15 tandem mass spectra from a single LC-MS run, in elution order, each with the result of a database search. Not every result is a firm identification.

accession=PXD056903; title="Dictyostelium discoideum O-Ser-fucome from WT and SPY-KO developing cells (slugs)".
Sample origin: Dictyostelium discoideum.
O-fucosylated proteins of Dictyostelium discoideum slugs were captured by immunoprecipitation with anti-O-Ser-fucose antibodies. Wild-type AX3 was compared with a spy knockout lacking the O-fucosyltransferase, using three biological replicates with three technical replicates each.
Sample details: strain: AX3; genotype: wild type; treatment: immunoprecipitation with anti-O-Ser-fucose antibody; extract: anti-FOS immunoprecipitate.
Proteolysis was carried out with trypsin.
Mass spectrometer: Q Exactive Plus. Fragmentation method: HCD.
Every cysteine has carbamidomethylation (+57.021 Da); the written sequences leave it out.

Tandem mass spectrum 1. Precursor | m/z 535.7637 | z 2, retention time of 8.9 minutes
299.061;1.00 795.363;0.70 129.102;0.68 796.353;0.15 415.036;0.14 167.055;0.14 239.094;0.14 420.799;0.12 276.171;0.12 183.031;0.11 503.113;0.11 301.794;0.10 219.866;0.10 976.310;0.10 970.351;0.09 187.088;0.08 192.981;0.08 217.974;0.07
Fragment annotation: none made
Leading candidate: unknown

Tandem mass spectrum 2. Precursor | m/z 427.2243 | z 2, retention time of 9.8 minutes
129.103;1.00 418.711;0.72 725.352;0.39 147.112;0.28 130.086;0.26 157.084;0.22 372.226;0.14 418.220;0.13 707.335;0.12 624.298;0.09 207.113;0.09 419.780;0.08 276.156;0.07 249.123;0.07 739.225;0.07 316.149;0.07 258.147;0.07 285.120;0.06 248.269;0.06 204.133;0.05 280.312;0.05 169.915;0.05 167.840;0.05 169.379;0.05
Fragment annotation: y1 +K at 147.11; y2 +E at 276.16; y5 +NSF at 624.30; y6 +T at 725.35; b6 at 707.34; y1-H2O at 129.10; y1-NH3 at 130.09; y2-H2O at 258.15; b4-H2O^2+ at 207.11; precursor-H2O^2+ at 418.22; precursor-NH3^2+ at 418.71
Leading candidate: KTNSFEK
Probability correct: 80%
Also possible: something else (20%)

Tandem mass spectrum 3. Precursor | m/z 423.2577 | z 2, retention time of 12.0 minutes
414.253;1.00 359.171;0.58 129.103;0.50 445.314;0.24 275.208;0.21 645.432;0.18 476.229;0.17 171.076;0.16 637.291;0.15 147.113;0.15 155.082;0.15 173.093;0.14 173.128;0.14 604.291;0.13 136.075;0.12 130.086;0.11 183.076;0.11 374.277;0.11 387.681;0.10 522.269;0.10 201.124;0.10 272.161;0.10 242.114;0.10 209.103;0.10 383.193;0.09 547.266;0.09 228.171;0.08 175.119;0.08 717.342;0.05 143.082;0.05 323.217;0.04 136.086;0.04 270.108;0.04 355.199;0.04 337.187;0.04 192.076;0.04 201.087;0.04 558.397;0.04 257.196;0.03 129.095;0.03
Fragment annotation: y1 +K at 147.11; y2 +K at 275.21; y3 +V at 374.28; y4 +A at 445.31; y5 +L at 558.40; y6 +S at 645.43; y6^2+ at 323.22; b2 +EA at 201.09; y1-H2O at 129.10; y1-NH3 at 130.09; y2-H2O at 257.20; b2-H2O at 183.08; b3-H2O at 270.11; b4-H2O at 383.19; a2 at 173.09; precursor-H2O^2+ at 414.25; int(SL-CO) at 173.13; int(SL) at 201.12; int(VK) at 228.17; int(ASL) at 272.16
Leading candidate: EASLAVKK
Probability correct: 98%

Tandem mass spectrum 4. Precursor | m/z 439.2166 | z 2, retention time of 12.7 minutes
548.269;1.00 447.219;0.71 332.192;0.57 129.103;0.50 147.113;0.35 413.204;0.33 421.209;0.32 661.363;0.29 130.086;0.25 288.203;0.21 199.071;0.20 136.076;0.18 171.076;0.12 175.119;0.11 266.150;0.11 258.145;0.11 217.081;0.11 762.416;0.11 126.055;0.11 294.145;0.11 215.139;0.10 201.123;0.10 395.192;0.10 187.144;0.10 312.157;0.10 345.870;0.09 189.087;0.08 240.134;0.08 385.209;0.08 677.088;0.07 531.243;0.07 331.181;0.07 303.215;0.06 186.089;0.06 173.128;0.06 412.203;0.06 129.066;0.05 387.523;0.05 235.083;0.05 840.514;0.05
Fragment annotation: y1 +K at 147.11; y3 +GQ at 332.19; y4 +D at 447.22; y5 +T at 548.27; y6 +L at 661.36; y6^2+ at 331.18; b2 +ES at 217.08; y1-H2O at 129.10; y1-NH3 at 130.09; y2-NH3 at 258.15; y5-NH3 at 531.24; b2-H2O at 199.07; b3-H2O at 312.16; b4-H2O at 413.20; a2 at 189.09; int(SL-CO) at 173.13; int(GQ) at 186.09; int(LT-CO) at 187.14; int(SL) at 201.12; int(LT) at 215.14
Leading candidate: ESLTDGQK
Probability correct: 90%

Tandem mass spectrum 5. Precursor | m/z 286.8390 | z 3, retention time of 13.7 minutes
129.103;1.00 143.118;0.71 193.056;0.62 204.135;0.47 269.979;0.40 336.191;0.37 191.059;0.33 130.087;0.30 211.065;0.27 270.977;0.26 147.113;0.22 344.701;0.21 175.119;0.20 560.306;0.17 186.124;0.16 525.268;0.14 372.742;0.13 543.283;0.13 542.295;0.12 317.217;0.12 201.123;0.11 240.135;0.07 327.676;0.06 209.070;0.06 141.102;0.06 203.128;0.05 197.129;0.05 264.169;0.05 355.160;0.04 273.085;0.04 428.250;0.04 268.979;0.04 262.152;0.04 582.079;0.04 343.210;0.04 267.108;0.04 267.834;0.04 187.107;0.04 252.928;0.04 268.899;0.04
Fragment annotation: y1 +K at 147.11; y2 +G at 204.14; y3 +L at 317.22; y5 +EN at 560.31; y6^2+ +K at 344.70; y7^3+ +L at 267.83; b4 at 428.25; b5 +N at 542.30; y1-H2O at 129.10; y1-NH3 at 130.09; y2-H2O at 186.12; y2-NH3 at 187.11; y5-NH3 at 543.28; y6-NH3^2+ at 336.19; b3-H2O^2+ at 141.10; b5-NH3 at 525.27; a2 at 143.12
Leading candidate: GLKENLGK
Probability correct: 95%

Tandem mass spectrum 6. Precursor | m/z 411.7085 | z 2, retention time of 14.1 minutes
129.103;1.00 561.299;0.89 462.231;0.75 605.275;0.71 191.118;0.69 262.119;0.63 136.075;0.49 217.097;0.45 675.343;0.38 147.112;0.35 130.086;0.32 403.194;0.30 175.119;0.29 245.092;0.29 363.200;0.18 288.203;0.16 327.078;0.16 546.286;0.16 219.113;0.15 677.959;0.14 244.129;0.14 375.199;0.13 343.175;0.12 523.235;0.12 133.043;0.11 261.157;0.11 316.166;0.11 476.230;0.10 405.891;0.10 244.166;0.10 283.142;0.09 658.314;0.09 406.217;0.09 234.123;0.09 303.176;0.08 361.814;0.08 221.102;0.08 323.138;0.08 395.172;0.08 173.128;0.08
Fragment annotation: y1 +K at 147.11; y2 +N at 261.16; y3 +N at 375.20; y4 +S at 462.23; y5 +V at 561.30; y6 +N at 675.34; b2 +FN at 262.12; y1-H2O at 129.10; y1-NH3 at 130.09; y2-NH3 at 244.13; y6-NH3 at 658.31; b2-NH3 at 245.09; b3-H2O at 343.18; a2 at 234.12; precursor-NH3^2+ at 403.19
Leading candidate: FNVSNNK
Probability correct: 98%

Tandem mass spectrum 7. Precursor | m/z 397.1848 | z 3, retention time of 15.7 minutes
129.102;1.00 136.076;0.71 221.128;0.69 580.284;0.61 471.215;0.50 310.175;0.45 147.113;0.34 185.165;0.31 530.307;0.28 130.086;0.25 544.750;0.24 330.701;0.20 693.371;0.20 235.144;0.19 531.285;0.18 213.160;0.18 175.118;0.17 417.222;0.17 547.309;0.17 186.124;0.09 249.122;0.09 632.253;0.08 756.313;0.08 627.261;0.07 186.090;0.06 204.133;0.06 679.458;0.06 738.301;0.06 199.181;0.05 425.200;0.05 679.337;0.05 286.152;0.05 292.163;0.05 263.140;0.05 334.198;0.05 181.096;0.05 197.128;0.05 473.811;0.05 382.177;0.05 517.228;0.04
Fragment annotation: y1 +K at 147.11; y2 +Y at 310.18; y3 +D at 425.20; y5 +SD at 627.26; y6 +E at 756.31; y8^2+ +GK at 471.22; y9^2+ +F at 544.75; b2 +TF at 249.12; y1-H2O at 129.10; y1-NH3 at 130.09; y2-H2O at 292.16; y6-H2O at 738.30; b4-NH3 at 417.22; a2 at 221.13; int(GK) at 186.12; imm(Y) at 136.08
Leading candidate: TFGKESDDYK
Probability correct: 95%

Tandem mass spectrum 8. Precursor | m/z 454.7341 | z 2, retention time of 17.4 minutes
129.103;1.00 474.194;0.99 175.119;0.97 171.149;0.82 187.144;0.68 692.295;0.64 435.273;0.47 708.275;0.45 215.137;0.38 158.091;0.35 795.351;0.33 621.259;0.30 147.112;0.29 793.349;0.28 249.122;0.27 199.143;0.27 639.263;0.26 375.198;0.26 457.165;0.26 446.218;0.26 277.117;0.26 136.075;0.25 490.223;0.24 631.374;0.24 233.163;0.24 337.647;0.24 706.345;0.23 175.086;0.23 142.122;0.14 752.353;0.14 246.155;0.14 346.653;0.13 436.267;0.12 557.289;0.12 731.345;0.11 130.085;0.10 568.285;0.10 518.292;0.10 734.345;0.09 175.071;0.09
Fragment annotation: y1 +R at 175.12; y3 +FI at 435.27; y6 +DSD at 752.35; b4 at 474.19; b5 +F at 621.26; b6 +I at 734.35; y1-NH3 at 158.09; b4-NH3 at 457.17; precursor-NH3^2+ at 446.22
Leading candidate: RDSDFIR
Probability correct: 60%
Also possible: something else (40%)

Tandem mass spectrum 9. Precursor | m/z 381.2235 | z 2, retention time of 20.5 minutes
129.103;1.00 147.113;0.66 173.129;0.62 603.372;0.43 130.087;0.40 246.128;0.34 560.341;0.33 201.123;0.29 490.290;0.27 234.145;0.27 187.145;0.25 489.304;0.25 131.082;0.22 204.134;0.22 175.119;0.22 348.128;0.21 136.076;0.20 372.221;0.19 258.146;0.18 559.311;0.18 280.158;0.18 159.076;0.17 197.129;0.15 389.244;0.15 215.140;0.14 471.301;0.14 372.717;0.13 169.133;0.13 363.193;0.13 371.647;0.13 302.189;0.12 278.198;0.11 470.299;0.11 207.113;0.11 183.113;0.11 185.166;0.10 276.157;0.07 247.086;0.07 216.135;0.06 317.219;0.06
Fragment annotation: y1 +K at 147.11; y2 +E at 276.16; y3 +L at 389.24; y4 +T at 490.29; y5 +L at 603.37; y5^2+ at 302.19; b2 +GT at 159.08; y1-H2O at 129.10; y1-NH3 at 130.09; y2-H2O at 258.15; a2 at 131.08; precursor-H2O^2+ at 372.22; precursor-NH3^2+ at 372.72
Leading candidate: GTLTLEK
Probability correct: 85%
Also possible: something else (15%)

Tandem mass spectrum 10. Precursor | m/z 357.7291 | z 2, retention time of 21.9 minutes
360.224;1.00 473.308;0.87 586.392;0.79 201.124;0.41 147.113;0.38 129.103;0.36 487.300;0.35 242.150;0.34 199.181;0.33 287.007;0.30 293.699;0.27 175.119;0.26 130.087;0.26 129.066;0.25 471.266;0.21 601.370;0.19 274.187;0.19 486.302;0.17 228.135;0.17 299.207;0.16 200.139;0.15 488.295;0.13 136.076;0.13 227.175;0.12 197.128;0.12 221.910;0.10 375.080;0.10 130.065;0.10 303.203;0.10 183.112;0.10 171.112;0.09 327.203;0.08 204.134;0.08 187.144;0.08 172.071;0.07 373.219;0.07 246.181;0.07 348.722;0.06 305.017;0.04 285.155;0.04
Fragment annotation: y1 +K at 147.11; y2 +V at 246.18; y3 +G at 303.20; y4 +G at 360.22; y5 +I at 473.31; y6 +L at 586.39; y6^2+ at 293.70; b2 +GA at 129.07; b3 +L at 242.15; y1-H2O at 129.10; y1-NH3 at 130.09; precursor-H2O^2+ at 348.72; int(IG) at 171.11; int(LI-CO) at 199.18; int(LI) at 227.18; int(IGG) at 228.14; int(IGGV) at 327.20
Leading candidate: GALIGGVK
Probability correct: 95%

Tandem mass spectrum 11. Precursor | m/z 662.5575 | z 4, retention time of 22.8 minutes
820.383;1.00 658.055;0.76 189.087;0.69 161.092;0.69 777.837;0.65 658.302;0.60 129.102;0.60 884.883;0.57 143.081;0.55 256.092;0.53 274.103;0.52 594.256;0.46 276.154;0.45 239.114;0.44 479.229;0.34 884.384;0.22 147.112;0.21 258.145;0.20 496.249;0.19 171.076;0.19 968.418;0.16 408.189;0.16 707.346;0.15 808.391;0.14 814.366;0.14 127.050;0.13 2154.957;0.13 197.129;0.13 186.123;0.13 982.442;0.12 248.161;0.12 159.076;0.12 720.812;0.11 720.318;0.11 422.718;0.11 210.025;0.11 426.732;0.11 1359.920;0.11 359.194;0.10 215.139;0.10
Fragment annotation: y1 +K at 147.11; y2 +T at 248.16; y3 +C at 408.19; y4 +A at 479.23; y5 +D at 594.26; y6 +I at 707.35; y7 +T at 808.39; y8 +C at 968.42; y12^2+ at 720.32; y13^2+ +D at 777.84; y15^2+ +NV at 884.38; y17^2+ +PV at 982.44; y22^3+ at 820.38; b2 +ST at 189.09; y1-H2O at 129.10; b2-H2O at 171.08; a2 at 161.09; precursor-H2O^4+ at 658.06; precursor-NH3^4+ at 658.30; int(TG) at 159.08; int(PV) at 197.13; int(TI) at 215.14; int(TH) at 239.11; int(TGV) at 258.15; int(TGVT) at 359.19
Leading candidate: STGVTHTPVNVDDNNKCTIDACTK
Probability correct: 99%

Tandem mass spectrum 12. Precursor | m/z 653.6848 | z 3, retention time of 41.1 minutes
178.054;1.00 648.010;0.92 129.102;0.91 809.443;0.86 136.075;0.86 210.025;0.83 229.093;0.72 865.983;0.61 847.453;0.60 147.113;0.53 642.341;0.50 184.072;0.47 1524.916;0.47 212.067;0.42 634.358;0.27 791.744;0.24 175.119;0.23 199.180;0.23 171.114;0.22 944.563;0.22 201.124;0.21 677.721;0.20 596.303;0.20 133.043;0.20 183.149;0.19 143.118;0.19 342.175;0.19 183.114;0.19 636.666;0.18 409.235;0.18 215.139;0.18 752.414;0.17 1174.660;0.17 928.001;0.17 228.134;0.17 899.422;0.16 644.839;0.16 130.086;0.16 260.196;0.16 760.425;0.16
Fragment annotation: y1 +K at 147.11; y2 +L at 260.20; y6 at 760.43; y7 +S at 847.45; y10 +TLL at 1174.66; y13^2+ +TVE at 752.41; y14^2+ +N at 809.44; y15^2+ +L at 865.98; b2 +NN at 229.09; b3 +L at 342.18; y1-H2O at 129.10; y1-NH3 at 130.09; b2-NH3 at 212.07; precursor-NH3^3+ at 648.01
Leading candidate: NNLNTVETLLSENEKLK
Probability correct: 99%

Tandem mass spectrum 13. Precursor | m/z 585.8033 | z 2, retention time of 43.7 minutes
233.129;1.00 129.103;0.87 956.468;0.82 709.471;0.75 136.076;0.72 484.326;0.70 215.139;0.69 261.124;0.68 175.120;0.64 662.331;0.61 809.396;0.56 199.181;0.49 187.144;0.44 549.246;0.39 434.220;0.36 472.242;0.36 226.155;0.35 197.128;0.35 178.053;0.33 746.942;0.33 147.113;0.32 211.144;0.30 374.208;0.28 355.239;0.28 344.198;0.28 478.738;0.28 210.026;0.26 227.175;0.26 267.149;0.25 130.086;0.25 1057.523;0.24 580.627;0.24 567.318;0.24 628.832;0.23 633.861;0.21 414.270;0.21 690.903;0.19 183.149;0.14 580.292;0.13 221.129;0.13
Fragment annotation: y1 +R at 175.12; y3 +QM at 434.22; y4 +D at 549.25; y5 +I at 662.33; y6 +F at 809.40; y7 +F at 956.47; y7^2+ at 478.74; y8 +T at 1057.52; b2 +IT at 215.14; b2-H2O at 197.13; b3-H2O at 344.20; a2 at 187.14
Leading candidate: ITFFIDQMR
Probability correct: 99%

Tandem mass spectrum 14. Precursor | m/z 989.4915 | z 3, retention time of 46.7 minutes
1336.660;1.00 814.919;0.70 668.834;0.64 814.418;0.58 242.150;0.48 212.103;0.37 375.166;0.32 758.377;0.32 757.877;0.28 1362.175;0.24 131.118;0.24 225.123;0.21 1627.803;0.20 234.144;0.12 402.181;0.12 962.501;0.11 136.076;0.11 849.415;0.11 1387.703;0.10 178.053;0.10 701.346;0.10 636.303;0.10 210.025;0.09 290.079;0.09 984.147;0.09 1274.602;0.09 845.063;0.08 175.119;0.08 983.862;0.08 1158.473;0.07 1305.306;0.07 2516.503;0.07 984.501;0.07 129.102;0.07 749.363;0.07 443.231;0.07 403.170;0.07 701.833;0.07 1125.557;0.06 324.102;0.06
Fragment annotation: none made
Leading candidate: unknown

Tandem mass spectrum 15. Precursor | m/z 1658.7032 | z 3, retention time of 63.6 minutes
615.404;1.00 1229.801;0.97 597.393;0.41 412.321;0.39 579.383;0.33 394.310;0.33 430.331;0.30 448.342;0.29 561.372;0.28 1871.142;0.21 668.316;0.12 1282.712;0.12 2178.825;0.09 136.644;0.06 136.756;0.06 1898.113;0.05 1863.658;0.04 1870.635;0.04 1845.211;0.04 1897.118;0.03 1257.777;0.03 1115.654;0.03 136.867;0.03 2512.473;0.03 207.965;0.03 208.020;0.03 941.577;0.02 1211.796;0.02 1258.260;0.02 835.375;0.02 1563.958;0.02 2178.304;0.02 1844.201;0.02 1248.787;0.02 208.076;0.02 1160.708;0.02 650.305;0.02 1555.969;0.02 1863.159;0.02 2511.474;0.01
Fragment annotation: none made
Leading candidate: no confident match